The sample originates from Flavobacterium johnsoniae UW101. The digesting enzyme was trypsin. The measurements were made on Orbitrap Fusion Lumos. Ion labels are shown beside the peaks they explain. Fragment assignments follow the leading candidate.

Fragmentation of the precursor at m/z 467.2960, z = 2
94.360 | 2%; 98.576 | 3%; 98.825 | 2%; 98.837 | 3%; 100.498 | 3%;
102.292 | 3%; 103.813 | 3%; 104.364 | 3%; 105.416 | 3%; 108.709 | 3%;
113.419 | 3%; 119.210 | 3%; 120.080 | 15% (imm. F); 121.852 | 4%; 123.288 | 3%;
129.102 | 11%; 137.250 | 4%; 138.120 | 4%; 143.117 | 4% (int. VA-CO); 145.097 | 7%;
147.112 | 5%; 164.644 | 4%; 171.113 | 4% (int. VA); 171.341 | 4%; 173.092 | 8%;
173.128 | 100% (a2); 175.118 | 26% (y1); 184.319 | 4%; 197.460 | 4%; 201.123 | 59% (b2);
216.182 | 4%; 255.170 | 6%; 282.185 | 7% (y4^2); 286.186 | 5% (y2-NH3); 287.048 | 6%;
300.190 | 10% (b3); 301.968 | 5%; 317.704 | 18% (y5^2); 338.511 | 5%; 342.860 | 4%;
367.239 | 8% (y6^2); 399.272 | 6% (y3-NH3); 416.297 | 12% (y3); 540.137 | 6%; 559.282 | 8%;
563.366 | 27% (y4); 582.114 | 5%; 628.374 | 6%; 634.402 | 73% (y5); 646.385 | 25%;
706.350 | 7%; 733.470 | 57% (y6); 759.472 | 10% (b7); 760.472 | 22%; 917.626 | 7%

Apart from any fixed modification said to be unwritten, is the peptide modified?
The answer is no.

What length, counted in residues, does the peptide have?
The peptide has 8 residues.

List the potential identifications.
SLVAFIKR (confident, 98%)